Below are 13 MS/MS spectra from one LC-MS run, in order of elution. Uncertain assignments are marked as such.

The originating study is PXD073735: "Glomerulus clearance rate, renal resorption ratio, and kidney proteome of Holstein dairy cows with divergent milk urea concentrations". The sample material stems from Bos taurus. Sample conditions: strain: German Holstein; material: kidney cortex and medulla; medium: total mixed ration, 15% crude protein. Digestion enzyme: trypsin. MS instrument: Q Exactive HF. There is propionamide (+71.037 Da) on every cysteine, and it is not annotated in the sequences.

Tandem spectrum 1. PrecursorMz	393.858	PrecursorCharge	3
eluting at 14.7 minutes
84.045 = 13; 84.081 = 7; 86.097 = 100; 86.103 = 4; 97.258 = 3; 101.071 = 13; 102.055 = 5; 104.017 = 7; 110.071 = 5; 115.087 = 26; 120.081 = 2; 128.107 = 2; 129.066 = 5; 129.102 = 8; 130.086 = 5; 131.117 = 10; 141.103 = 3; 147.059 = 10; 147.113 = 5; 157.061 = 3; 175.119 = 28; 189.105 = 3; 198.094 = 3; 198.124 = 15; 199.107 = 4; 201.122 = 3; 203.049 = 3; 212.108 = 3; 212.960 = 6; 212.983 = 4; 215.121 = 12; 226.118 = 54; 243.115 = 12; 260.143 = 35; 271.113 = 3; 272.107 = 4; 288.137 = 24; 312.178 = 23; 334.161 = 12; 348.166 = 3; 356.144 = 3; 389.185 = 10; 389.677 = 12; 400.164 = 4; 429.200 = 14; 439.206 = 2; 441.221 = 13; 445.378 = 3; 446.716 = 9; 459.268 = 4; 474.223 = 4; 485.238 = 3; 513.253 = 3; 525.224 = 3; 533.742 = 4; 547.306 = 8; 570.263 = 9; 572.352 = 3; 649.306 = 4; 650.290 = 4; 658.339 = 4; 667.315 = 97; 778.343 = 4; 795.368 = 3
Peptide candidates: {"ICPQPEEHR": 0.99}
Mods: only the fixed ones; Formula: C49H78N16O16S; Backbone bonds with an ion: 8 of 8; Organism: Bos taurus; Order not shown by the fragments: none
Annotated peaks: y1 at 175.12; y2 at 312.18; y3 at 441.22; y4 at 570.26; y5 at 667.32; y5²⁺ at 334.16; y6 at 795.37; y7²⁺ at 446.72; y8²⁺ at 533.74; b2 at 288.14; b4 at 513.25; y3-H2O²⁺ at 212.11; y5-H2O at 649.31; y5-NH3 at 650.29; y6-NH3 at 778.34; y6-H2O²⁺ at 389.19; y6-NH3²⁺ at 389.68; y8-NH3²⁺ at 525.22; a2 at 260.14; PQ-CO internal at 198.12; PQ internal at 226.12; CP internal at 272.11; PEE internal at 356.14; CPQ internal at 400.16; immonium E-H2O at 84.05; immonium L/I at 86.10; immonium Q at 101.07; immonium E at 102.06; immonium H at 110.07

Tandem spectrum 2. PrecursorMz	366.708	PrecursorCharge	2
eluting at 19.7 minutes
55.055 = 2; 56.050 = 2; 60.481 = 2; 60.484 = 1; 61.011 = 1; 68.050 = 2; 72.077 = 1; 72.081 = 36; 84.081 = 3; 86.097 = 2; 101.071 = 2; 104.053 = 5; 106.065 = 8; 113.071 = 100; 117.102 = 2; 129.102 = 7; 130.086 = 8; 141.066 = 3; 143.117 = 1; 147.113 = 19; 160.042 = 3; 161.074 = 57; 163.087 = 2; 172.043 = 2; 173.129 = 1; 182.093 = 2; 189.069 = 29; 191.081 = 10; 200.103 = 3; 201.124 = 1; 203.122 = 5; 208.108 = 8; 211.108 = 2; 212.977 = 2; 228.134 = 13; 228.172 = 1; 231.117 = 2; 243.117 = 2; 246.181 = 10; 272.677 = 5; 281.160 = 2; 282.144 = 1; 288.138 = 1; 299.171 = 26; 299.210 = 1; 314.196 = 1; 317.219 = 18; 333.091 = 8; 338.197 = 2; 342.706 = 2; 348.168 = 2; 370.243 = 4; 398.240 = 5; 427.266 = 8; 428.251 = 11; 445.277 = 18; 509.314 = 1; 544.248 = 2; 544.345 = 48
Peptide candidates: {"GMVQAVK": 0.99}
Mods: none; Formula: C31H57N9O9S; Backbone bonds with an ion: 6 of 6; Organism: Bos taurus; Order not shown by the fragments: none
Annotated peaks: y1 at 147.11; y2 at 246.18; y3 at 317.22; y4 at 445.28; y5 at 544.35; y5²⁺ at 272.68; y6²⁺ at 338.20; b2 at 189.07; b3 at 288.14; y1-H2O at 129.10; y1-NH3 at 130.09; y2-H2O at 228.17; y3-H2O at 299.21; y4-H2O at 427.27; y4-NH3 at 428.25; a2 at 161.07; QA internal at 200.10; MV-CO internal at 203.12; VQ internal at 228.13; MV internal at 231.12; VQA internal at 299.17; VQAV internal at 398.24; immonium V at 72.08; immonium K-NH3 at 84.08; immonium Q at 101.07; immonium M at 104.05

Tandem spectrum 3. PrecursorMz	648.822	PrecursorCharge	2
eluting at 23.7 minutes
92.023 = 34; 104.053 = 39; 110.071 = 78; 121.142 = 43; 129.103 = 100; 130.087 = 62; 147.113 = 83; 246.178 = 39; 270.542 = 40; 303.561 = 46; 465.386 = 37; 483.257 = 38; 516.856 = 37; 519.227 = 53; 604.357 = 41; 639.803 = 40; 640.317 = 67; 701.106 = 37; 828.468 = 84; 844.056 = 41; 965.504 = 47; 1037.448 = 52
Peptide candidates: {"MAEHSHSSLGIK": 0.90}
Mods: none; Formula: C54H89N17O18S; Backbone bonds with an ion: 5 of 11; Order not shown by the fragments: M1-E3, S5-H6, S7-G10
Annotated peaks: y1 at 147.11; y6 at 604.36; y8 at 828.47; y9 at 965.50; y9²⁺ at 483.26; b10 at 1037.45; b10²⁺ at 519.23; y1-H2O at 129.10; y1-NH3 at 130.09; p-NH3²⁺ at 640.32; immonium M at 104.05; immonium H at 110.07

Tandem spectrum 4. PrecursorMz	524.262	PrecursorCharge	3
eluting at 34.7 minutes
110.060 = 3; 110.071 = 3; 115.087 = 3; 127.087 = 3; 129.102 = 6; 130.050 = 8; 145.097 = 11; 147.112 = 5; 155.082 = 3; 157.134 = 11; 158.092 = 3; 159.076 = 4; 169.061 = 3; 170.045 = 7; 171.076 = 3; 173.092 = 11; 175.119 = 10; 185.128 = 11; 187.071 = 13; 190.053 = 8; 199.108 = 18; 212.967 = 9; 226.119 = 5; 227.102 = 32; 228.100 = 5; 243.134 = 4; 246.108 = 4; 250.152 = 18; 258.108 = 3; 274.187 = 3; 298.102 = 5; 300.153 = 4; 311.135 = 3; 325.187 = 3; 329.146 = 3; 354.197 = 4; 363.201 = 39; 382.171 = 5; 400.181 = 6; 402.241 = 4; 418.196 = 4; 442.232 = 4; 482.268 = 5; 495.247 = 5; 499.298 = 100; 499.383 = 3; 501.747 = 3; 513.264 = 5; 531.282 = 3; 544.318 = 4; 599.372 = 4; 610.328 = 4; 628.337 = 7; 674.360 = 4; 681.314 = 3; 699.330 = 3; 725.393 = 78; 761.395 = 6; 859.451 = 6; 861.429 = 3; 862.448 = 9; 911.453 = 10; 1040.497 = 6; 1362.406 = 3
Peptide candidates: {"ATSSALEGEPEPQVR": 0.99}
Mods: none; Formula: C65H107N19O26; Backbone bonds with an ion: 10 of 14; Organism: Bos taurus; Order not shown by the fragments: A1-T2, S3-A5, G8-E9
Annotated peaks: y1 at 175.12; y2 at 274.19; y3 at 402.24; y4 at 499.30; y4²⁺ at 250.15; y5 at 628.34; y6 at 725.39; y6²⁺ at 363.20; y8 at 911.45; y9 at 1040.50; b2 at 173.09; b5 at 418.20; b6 at 531.28; y1-NH3 at 158.09; y4-NH3 at 482.27; y5-H2O at 610.33; y6-H2O²⁺ at 354.20; b2-H2O at 155.08; b4-H2O at 329.15; b5-H2O at 400.18; b6-H2O at 513.26; b8-H2O at 699.33; a2 at 145.10; AL-CO internal at 157.13; SA internal at 159.08; EG-H2O internal at 169.06; AL internal at 185.13; EG internal at 187.07; EP-CO internal at 199.11; PQ internal at 226.12; EP internal at 227.10; SSA-H2O internal at 228.10; LE internal at 243.13; SSA internal at 246.11; LEG internal at 300.15; PQV internal at 325.19

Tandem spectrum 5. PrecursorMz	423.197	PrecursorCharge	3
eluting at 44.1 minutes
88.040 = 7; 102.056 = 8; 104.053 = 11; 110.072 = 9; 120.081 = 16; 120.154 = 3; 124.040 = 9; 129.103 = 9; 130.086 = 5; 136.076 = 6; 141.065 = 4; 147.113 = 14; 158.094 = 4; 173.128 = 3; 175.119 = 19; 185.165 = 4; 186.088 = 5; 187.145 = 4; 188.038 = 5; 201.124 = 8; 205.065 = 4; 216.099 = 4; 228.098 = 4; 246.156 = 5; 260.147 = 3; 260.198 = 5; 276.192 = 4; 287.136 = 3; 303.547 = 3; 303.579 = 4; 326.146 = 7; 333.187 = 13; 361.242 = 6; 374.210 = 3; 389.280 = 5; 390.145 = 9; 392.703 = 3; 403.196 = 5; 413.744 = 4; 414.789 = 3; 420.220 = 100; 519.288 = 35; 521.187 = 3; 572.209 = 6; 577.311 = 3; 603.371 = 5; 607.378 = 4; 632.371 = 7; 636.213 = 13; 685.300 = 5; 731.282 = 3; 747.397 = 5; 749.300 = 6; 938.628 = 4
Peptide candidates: {"GM(ox)GGAMDLVSSAR": 0.99}
Mods: oxidation on M2; Formula: C49H86N16O19S2; Backbone bonds with an ion: 9 of 12; Organism: Bos taurus; Order not shown by the fragments: G1-M2, G3-A5
Annotated peaks: y1 at 175.12; y2 at 246.16; y3 at 333.19; y4 at 420.22; y5 at 519.29; y5²⁺ at 260.15; y6 at 632.37; y7 at 747.40; y7²⁺ at 374.21; b2 at 205.07; b5 at 390.15; b6 at 521.19; b7 at 636.21; b8 at 749.30; y1-NH3 at 158.09; y4-NH3 at 403.20; b2-CH4SO at 141.07; b5-CH4SO at 326.15; b7-CH4SO at 572.21; b8-CH4SO at 685.30; b8-H2O at 731.28; GGA internal at 186.09; immonium D at 88.04; immonium M at 104.05

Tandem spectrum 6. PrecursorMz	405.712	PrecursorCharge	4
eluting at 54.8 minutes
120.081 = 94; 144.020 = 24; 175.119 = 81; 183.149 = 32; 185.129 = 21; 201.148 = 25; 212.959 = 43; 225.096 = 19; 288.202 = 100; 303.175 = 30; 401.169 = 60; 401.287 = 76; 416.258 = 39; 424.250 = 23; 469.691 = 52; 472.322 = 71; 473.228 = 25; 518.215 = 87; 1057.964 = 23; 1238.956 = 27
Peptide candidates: {"FSHDGQHEPLALLR": 0.90}
Mods: none; Formula: C72H110N22O21; Backbone bonds with an ion: 6 of 13; Organism: Bos taurus; Order not shown by the fragments: F1-E8
Annotated peaks: y1 at 175.12; y2 at 288.20; y3 at 401.29; y3²⁺ at 201.15; y4 at 472.32; b8²⁺ at 469.69; b9²⁺ at 518.22; LA internal at 185.13; SH internal at 225.10; immonium F at 120.08

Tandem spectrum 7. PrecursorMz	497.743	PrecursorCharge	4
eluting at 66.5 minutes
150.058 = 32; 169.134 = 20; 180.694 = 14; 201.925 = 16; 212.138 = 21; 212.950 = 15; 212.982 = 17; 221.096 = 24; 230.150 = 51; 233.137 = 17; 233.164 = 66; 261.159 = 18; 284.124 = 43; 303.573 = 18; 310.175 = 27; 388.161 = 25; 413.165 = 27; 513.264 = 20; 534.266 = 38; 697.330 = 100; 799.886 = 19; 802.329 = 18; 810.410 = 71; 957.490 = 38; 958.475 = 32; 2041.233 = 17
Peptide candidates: {"TKPADEEM(ox)LFIYSHYK": 0.90}
Mods: oxidation on M8; Formula: C91H134N20O28S; Backbone bonds with an ion: 7 of 15; Organism: Bos taurus; Order not shown by the fragments: T1-K2, P3-D5, E6-L9, S13-H14, Y15-K16
Annotated peaks: y2 at 310.18; y4 at 534.27; y5 at 697.33; y6 at 810.41; y7 at 957.49; b2 at 230.15; b5 at 513.26; b2-H2O at 212.14; LF-CO internal at 233.16; LF internal at 261.16; PAD internal at 284.12; YSH internal at 388.16; PADE internal at 413.17

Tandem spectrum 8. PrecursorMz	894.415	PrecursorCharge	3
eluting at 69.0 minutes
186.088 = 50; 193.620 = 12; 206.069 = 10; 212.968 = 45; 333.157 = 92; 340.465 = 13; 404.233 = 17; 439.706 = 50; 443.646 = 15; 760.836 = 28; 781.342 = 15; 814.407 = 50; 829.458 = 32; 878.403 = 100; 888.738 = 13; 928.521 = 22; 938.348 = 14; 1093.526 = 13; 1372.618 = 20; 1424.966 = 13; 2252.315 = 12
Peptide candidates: {"GQFVPVGGTWVEM(ox)DGNLPSGESM(ox)VR": 0.60, "another sequence or form": 0.40}
Annotated peaks: y8 at 878.40; y8²⁺ at 439.71; b2 at 186.09; b3 at 333.16; y8-CH4SO at 814.41; p-NH3³⁺ at 888.74

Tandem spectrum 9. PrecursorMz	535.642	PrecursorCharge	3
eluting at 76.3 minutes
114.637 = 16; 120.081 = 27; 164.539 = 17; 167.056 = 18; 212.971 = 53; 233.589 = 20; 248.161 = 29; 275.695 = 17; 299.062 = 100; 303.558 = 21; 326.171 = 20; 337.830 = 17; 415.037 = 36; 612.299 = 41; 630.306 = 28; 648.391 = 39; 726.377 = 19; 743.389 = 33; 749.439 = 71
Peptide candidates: {"QITASELLTSSIITK": 0.90}
Mods: none; Formula: C70H125N17O25; Backbone bonds with an ion: 5 of 14; Organism: Bos taurus; Order not shown by the fragments: Q1-E6, S10-I13, T14-K15
Annotated peaks: y2 at 248.16; y6 at 648.39; y7 at 749.44; b6 at 630.31; b7 at 743.39; b3-NH3 at 326.17; b6-H2O at 612.30; b7-NH3 at 726.38

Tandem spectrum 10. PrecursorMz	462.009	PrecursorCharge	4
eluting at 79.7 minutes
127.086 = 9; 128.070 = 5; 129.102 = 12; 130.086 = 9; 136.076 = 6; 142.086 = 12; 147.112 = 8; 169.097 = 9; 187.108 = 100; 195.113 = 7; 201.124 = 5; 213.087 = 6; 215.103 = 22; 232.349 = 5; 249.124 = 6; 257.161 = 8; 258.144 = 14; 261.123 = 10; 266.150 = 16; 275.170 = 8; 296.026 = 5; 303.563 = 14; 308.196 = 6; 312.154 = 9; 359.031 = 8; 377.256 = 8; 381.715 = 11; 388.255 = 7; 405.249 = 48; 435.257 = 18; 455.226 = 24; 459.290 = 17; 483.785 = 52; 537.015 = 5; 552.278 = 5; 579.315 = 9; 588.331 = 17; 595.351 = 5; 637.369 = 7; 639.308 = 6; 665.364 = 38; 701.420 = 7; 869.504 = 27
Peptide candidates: {"DVPYPPPLPPAIEAIQK": 0.99}
Mods: none; Formula: C88H137N19O24; Backbone bonds with an ion: 11 of 16; Order not shown by the fragments: D1-V2, Y4-P5, P6-L8, P10-A11
Annotated peaks: y1 at 147.11; y2 at 275.17; y3 at 388.26; y4 at 459.29; y5 at 588.33; y6 at 701.42; y8 at 869.50; y8²⁺ at 435.26; y9²⁺ at 483.79; y12²⁺ at 637.37; b2 at 215.10; b3 at 312.15; y1-H2O at 129.10; y1-NH3 at 130.09; y2-H2O at 257.16; y2-NH3 at 258.14; a2 at 187.11; PA internal at 169.10; PP internal at 195.11; PY internal at 261.12; PPA internal at 266.15; PPL internal at 308.20; PPPL internal at 405.25; PYPP internal at 455.23; PYPPP internal at 552.28; PPAIEA internal at 579.32; PYPPPL internal at 665.36; immonium Y at 136.08

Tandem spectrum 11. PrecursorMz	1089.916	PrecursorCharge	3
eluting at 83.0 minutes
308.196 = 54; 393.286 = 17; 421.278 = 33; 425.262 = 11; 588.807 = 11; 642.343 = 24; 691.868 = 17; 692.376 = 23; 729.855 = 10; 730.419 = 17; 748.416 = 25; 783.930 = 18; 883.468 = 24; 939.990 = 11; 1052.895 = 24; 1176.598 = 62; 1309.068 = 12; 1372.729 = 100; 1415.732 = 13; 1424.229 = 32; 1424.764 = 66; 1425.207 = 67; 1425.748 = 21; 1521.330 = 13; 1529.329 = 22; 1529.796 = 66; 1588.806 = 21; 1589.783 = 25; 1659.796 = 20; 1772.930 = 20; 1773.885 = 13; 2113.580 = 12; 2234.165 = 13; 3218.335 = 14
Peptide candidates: {"LPPLPSLTSQPHQVLASEPVPFSDLQQVSR": 0.90}
Mods: none; Formula: C147H235N39O45; Backbone bonds with an ion: 9 of 29; Organism: Bos taurus; Order not shown by the fragments: L1-P2, P5-Q10, P11-V14, L15-A16, S17-E18, P19-V20, P21-D24, L25-R30
Annotated peaks: y6 at 730.42; y10 at 1176.60; y10²⁺ at 588.81; y12 at 1372.73; y14 at 1588.81; y16 at 1772.93; y20 at 2234.17; y26²⁺ at 1424.23; y28²⁺ at 1529.33; b3 at 308.20; b4 at 421.28; b14²⁺ at 748.42; y26-NH3²⁺ at 1415.73; b18-NH3²⁺ at 939.99; a4 at 393.29

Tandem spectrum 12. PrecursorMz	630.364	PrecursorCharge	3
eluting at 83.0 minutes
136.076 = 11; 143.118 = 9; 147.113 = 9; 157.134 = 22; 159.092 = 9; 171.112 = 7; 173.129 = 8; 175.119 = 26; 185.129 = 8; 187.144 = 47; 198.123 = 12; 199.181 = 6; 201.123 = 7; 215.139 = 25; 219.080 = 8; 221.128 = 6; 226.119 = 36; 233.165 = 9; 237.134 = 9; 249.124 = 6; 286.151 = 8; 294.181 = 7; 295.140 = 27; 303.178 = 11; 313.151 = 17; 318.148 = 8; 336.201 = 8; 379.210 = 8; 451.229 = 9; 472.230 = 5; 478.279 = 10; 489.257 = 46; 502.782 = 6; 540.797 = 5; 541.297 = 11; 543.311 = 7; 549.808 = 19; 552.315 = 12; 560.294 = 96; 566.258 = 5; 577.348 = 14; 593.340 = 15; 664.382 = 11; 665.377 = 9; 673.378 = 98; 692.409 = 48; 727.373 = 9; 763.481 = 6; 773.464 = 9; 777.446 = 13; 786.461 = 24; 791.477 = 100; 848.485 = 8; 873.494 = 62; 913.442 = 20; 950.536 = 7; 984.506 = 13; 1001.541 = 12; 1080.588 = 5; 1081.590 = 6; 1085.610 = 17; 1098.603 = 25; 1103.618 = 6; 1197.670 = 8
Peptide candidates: {"TLLQHVVPQSLLAWQR": 0.99}
Mods: none; Formula: C87H141N25O22; Backbone bonds with an ion: 11 of 15; Organism: Bos taurus; Order not shown by the fragments: T1-L2, L3-H5, P8-Q9
Annotated peaks: y1 at 175.12; y2 at 303.18; y3 at 489.26; y4 at 560.29; y5 at 673.38; y6 at 786.46; y7 at 873.49; y9 at 1098.60; y9²⁺ at 549.81; y10 at 1197.67; b2 at 215.14; b5 at 593.34; b6 at 692.41; b7 at 791.48; b10 at 1103.62; b10²⁺ at 552.32; y2-NH3 at 286.15; y3-NH3 at 472.23; y9-H2O at 1080.59; y9-H2O²⁺ at 540.80; y9-NH3²⁺ at 541.30; b7-H2O at 773.46; b10-H2O at 1085.61; b10-H2O²⁺ at 543.31; a2 at 187.14; a7 at 763.48; LA-CO internal at 157.13; SL-CO internal at 173.13; LA internal at 185.13; PQ-CO internal at 198.12; SL internal at 201.12; PQ internal at 226.12; HV internal at 237.13; PQS-H2O internal at 295.14; PQS internal at 313.15; HVV internal at 336.20; LQH internal at 379.21; LQHV internal at 478.28; immonium W at 159.09; y9-H2O iso1 at 1081.59

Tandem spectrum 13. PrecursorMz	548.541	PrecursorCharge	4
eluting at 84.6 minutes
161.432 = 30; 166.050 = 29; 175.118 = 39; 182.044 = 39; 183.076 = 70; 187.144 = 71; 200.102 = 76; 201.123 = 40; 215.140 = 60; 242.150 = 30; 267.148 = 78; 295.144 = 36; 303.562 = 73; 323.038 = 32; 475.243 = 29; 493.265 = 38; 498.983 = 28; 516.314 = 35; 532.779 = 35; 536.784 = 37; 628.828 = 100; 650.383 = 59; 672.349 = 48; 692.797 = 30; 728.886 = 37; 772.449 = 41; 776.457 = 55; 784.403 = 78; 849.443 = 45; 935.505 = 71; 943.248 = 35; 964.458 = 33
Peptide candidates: {"AQFFLQLSPSHYALLHYR": 0.99}
Mods: none; Formula: C105H151N27O25; Backbone bonds with an ion: 9 of 17; Organism: Bos taurus; Order not shown by the fragments: A1-Q2, F3-Q6, P9-S10, A13-L15, H16-Y17
Annotated peaks: y1 at 175.12; y3 at 475.24; y6 at 772.45; y8²⁺ at 536.78; y11²⁺ at 672.35; y12²⁺ at 728.89; b2 at 200.10; b8 at 935.51; b11²⁺ at 628.83; y13-NH3²⁺ at 784.40; b2-NH3 at 183.08; LS internal at 201.12; LQ internal at 242.15; FF-CO internal at 267.15; FF internal at 295.14